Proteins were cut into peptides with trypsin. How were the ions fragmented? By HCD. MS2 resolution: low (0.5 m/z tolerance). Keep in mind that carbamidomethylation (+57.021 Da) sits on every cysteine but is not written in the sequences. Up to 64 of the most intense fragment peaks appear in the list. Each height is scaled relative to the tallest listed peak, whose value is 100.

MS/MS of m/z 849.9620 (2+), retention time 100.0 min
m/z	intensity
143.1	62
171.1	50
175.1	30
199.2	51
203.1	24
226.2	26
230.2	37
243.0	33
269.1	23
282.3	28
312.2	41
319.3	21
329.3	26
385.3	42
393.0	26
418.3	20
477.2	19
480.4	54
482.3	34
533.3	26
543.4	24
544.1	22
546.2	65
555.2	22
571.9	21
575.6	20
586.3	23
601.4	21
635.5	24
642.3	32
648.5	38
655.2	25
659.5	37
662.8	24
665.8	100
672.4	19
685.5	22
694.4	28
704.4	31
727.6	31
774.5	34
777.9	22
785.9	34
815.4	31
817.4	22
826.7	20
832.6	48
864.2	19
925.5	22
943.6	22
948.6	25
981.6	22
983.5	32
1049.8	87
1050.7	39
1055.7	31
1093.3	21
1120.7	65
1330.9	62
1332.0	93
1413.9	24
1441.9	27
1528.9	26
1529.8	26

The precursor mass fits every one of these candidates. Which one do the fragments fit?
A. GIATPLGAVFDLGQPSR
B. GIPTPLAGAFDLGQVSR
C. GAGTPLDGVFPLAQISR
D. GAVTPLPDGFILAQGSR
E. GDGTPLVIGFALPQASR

B

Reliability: firm
Ion assignments:
143.1  a2
171.1  b2
175.1  y1
546.2  y5
659.5  y6
665.8  y13²⁺
774.5  y7
925.5  b10
1049.8  y10
1050.7  y10 isotope
1120.7  y11
1330.9  y13
1413.9  y14-H2O
1528.9  y15
1529.8  y15 isotope